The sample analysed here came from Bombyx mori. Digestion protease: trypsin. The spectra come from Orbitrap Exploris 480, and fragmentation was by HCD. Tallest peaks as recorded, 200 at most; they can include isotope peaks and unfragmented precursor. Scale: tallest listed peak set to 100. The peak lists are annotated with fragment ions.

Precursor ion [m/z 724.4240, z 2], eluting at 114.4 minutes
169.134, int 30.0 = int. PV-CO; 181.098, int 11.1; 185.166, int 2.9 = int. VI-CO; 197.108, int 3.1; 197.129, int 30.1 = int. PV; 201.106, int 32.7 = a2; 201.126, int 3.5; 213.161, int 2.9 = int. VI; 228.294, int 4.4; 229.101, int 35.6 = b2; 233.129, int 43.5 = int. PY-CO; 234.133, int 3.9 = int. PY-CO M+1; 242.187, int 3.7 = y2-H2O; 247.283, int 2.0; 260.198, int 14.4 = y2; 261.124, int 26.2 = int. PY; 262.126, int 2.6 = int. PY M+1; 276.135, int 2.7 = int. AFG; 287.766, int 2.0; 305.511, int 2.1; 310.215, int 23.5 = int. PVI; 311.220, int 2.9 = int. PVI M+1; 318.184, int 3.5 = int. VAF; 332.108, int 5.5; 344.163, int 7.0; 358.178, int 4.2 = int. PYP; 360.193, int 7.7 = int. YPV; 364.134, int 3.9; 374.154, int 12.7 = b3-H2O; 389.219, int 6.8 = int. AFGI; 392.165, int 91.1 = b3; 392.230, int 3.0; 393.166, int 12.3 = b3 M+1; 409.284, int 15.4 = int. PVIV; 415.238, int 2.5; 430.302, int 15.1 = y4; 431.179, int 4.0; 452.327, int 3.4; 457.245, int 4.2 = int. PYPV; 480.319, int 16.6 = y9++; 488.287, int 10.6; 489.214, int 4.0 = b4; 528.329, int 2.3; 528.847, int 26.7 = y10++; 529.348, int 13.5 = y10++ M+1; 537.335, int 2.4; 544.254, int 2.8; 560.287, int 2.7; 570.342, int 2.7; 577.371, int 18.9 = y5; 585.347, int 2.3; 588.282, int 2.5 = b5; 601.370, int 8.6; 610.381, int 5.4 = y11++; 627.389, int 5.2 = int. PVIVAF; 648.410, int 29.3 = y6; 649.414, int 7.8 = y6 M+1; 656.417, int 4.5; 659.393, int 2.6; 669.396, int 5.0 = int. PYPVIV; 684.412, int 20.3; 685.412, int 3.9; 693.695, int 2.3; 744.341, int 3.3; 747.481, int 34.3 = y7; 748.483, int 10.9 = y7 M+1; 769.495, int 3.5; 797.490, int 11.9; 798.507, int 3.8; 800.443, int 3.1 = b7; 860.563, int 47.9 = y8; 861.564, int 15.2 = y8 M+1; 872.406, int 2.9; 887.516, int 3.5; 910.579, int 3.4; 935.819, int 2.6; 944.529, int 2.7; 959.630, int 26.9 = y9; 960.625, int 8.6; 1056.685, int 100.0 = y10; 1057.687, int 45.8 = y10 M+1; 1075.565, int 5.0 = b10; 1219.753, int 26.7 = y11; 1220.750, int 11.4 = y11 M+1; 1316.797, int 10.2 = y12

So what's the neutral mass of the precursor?
Result 1446.833 Da; calc: (m/z − 1.00728) × 2.

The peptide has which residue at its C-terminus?
Lysine, K.

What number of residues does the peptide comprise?
Residues: 13.

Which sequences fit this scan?
MPYPVIVAFGILK
ID confidence: 0.99

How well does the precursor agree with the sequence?
The calculated value is m/z 724.4227, and the resulting error is +1.8 ppm.

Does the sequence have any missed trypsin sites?
None present.